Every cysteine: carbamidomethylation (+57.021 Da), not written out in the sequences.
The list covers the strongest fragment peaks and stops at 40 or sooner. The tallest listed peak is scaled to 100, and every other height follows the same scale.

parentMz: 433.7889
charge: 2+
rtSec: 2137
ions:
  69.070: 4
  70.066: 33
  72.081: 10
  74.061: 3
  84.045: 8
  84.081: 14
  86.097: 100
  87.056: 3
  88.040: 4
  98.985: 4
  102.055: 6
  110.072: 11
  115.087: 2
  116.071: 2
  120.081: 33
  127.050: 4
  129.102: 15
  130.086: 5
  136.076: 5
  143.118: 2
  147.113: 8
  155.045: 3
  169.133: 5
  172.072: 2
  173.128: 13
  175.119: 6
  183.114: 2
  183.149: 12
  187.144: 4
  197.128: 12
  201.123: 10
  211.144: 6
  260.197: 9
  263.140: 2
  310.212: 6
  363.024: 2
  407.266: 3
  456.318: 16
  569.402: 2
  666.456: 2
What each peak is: 70.066 (imm. P), 72.081 (imm. V), 84.081 (imm. K-NH3), 86.097 (imm. L/I), 129.102 (y1-H2O), 130.086 (y1-NH3), 147.113 (y1), 169.133 (PV-CO internal), 173.128 (a2), 183.114 (b2-H2O), 183.149 (PL-CO internal), 197.128 (PV internal), 201.123 (b2), 211.144 (PL internal), 260.197 (y2), 310.212 (LPV internal), 407.266 (PLPV internal), 456.318 (y4), 569.402 (y5), 666.456 (y6)
Match: ISPLPVIK (low, 50%); or ISPLPVLK (low, 50%)
Mass alone cannot separate the I and L versions.
Observed mass: 865.563 Da

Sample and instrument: Proteins were proteolysed with trypsin. Fragmented using HCD.